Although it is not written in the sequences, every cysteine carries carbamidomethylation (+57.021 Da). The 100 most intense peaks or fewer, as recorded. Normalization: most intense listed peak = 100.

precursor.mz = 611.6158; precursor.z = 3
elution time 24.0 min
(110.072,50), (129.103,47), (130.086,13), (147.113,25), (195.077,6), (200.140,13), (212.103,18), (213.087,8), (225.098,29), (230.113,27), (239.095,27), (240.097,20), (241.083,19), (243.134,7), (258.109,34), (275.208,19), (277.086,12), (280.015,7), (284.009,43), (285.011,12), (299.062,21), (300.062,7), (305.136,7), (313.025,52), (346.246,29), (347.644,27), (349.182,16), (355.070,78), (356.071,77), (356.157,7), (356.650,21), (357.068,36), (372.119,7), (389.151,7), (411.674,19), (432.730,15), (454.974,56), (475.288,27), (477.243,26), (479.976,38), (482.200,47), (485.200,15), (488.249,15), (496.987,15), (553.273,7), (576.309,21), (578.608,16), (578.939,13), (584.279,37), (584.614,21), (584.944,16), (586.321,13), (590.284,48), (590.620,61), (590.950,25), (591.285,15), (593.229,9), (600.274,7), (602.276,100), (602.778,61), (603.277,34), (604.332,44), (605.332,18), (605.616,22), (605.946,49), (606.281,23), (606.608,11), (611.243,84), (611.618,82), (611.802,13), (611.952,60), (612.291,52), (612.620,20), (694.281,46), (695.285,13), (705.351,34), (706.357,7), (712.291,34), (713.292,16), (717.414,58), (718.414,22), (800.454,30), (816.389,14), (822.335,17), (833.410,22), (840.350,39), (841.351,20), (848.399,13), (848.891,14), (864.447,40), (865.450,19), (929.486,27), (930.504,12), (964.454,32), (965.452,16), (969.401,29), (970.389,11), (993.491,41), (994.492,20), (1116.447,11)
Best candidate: HSQEETQEM(ox)LEEAKK 0.99
Molecular formula: C74H121N21O31S
Monoisotopic mass: 1831.8258 Da
Precursor error: -0.1 ppm
Share of listed intensity explained: 56%
Protein match: Prefoldin subunit 4 (PFDN4, Q9NQP4)
Protein positions: 78-92
Protein's organism: Homo sapiens
Neutral mass: 1831.826 Da
Assigned peaks:
147.11,y1
275.21,y2
346.25,y3
475.29,y4
604.33,y5
717.41,y6
864.45,y7
432.73,y7^2
993.49,y8
848.40,y14^2
225.10,b2
482.20,b4
712.29,b6
356.65,b6^2
840.35,b7
969.40,b8
485.20,b8^2
129.10,y1-H2O
130.09,y1-NH3
586.32,y5-H2O
800.45,y7-CH4SO
488.25,y8-H2O^2
816.39,y14-CH4SO^2
593.23,b5-H2O
694.28,b6-H2O
347.64,b6-H2O^2
822.34,b7-H2O
411.67,b7-H2O^2
590.28,parent-CH4SO^3
605.62,parent-H2O^3
605.95,parent-NH3^3
611.62,parent^3
200.14,int AK
212.10,int TQ-H2O
230.11,int TQ
240.10,int QE-H2O
243.13,int LE
258.11,int QE
277.09,int EM(ox)
110.07,Imm-H
590.62,parent-CH4SO^3 isotope
590.95,parent-CH4SO^3 2nd isotope
591.29,parent-CH4SO^3 3rd isotope
605.33,y5 isotope
606.28,parent-NH3^3 isotope
611.95,parent^3 isotope
612.29,parent^3 2nd isotope
612.62,parent^3 3rd isotope
695.29,b6-H2O isotope
713.29,b6 isotope
718.41,y6 isotope
841.35,b7 isotope
865.45,y7 isotope
994.49,y8 isotope

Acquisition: Organism of origin: Homo sapiens. The spectra were recorded with HCD fragmentation.